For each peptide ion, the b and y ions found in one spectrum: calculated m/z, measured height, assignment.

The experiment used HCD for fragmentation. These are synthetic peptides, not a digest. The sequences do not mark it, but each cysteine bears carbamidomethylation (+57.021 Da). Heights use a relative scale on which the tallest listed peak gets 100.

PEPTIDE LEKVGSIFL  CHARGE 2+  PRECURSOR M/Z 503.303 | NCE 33
892.51[20.0] <y8>
874.50[18.0] <b8>
763.47[47.0] <y7>
727.43[71.0] <b7>
635.38[4.0] <y6>
614.35[39.0] <b6>
536.31[7.0] <y5>
527.32[9.0] <b5>
470.30[18.0] <b4>
371.23[10.0] <b3>
364.22[2.0] <b7^2>
279.17[100.0] <y2>
243.13[21.0] <b2>
132.10[70.0] <y1>

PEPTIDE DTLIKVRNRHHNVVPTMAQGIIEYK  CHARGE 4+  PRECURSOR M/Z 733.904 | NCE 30
1250.64[16.1] <y11>
1153.59[6.5] <y10>
1134.61[9.7] <b20^2>
1052.54[6.5] <y9>
1042.07[19.4] <b18^2>
1006.55[32.3] <b17^2>
941.03[32.3] <b16^2>
921.50[32.3] <y8>
850.47[25.8] <y7>
841.98[100.0] <b14^2>
792.45[29.0] <b13^2>
756.74[12.9] <b20^3>
742.91[9.7] <b12^2>
724.89[16.1] <y13^2>
722.41[67.7] <y6>
695.05[16.1] <b18^3>
665.39[9.7] <y5>
627.69[9.7] <b16^3>
625.83[19.4] <y11^2>
594.01[9.7] <b15^3>
561.66[35.5] <b14^3>
552.30[38.7] <y4>
528.63[45.2] <b13^3>
495.61[19.4] <b12^3>
439.22[16.1] <y3>
310.18[32.3] <y2>
217.08[9.7] <b2>
147.11[32.3] <y1>

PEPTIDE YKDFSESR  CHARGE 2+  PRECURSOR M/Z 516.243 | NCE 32
868.42[7.0] <y7>
740.32[100.0] <y6>
625.29[30.0] <y5>
478.23[11.0] <y4>
434.71[20.0] <y7^2>
407.19[6.0] <b3>
391.19[3.0] <y3>
292.17[8.0] <b2>
262.15[11.0] <y2>
175.12[5.0] <y1>

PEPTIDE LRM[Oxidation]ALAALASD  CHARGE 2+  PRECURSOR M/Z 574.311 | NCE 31
927.54[50.0] <b9>
856.51[67.0] <b8>
743.42[100.0] <b7>
672.39[21.0] <b6>
601.35[8.0] <b5>
507.79[5.0] <b10^2>
488.26[3.0] <b4>
464.28[7.0] <b9^2>
428.76[38.0] <b8^2>
405.20[4.0] <y4>
372.22[40.0] <b7^2>
336.70[7.0] <b6^2>
292.11[19.0] <y3>
221.08[91.0] <y2>
134.04[13.0] <y1>

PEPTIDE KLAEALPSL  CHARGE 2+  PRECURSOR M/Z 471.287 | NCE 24
810.47[21.0] <b8>
723.44[3.0] <b7>
626.39[100.0] <b6>
513.30[10.0] <b5>
442.27[4.0] <b4>
429.27[6.0] <y4>
405.74[3.0] <b8^2>
362.22[6.0] <b7^2>
316.19[100.0] <y3>
313.70[2.0] <b6^2>
313.22[2.0] <b3>
242.19[1.0] <b2>
219.13[9.0] <y2>
132.10[20.0] <y1>

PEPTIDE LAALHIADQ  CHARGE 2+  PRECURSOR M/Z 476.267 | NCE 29
838.44[23.0] <y8>
805.46[17.0] <b8>
767.40[44.0] <y7>
696.37[7.0] <y6>
690.43[11.0] <b7>
583.28[10.0] <y5>
506.31[22.0] <b5>
262.10[11.0] <y2>
256.17[6.0] <b3>
185.13[33.0] <b2>
147.08[100.0] <y1>

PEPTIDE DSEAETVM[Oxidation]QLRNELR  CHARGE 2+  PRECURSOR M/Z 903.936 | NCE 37
928.53[2.0] <y7>
846.42[7.0] <y14^2>
800.47[3.0] <y6>
738.39[3.0] <y12^2>
732.30[2.0] <b7>
687.39[2.0] <y5>
638.35[3.0] <y10^2>
633.24[8.0] <b6>
532.19[9.0] <b5>
531.29[16.0] <y4>
464.77[8.0] <y7^2>
417.25[5.0] <y3>
403.15[22.0] <b4>
332.11[32.0] <b3>
288.20[100.0] <y2>
203.07[15.0] <b2>
175.12[72.0] <y1>

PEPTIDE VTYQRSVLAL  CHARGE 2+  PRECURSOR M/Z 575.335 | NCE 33
1050.59[14.0] <y9>
949.55[56.0] <y8>
786.48[59.0] <y7>
658.42[100.0] <y6>
364.19[1.0] <b3>
201.12[18.0] <b2>

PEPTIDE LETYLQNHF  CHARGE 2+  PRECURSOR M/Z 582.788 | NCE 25
1051.48[13.0] <y8>
922.44[100.0] <y7>
821.39[26.0] <y6>
658.33[31.0] <y5>
620.33[2.0] <b5>
545.25[15.0] <y4>
507.24[2.0] <b4>
461.72[11.0] <y7^2>
417.19[6.0] <y3>
411.20[2.0] <y6^2>
344.18[13.0] <b3>
303.15[5.0] <y2>
243.13[50.0] <b2>
166.09[3.0] <y1>

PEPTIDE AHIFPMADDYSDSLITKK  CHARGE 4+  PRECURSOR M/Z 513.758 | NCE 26
1169.60[2.0] <y10>
1054.58[3.0] <y9>
998.44[1.0] <b9>
891.51[17.0] <y8>
804.48[8.0] <y7>
792.38[2.0] <y14^2>
768.39[4.0] <b7>
743.86[11.0] <y13^2>
697.35[32.0] <b6>
689.46[9.0] <y6>
678.34[100.0] <y12^2>
642.82[70.0] <y11^2>
602.42[3.0] <y5>
585.31[36.0] <y10^2>
566.31[41.0] <b5>
528.59[7.0] <y14^3>
527.79[30.0] <y9^2>
489.34[10.0] <y4>
469.26[82.0] <b4>
452.56[2.0] <y12^3>
446.26[12.0] <y8^2>
428.88[2.0] <y11^3>
402.74[2.0] <y7^2>
384.70[4.0] <b7^2>
376.26[13.0] <y3>
349.18[2.0] <b6^2>
345.23[2.0] <y6^2>
322.19[21.0] <b3>
283.66[18.0] <b5^2>
275.21[4.0] <y2>
209.10[7.0] <b2>
147.11[7.0] <y1>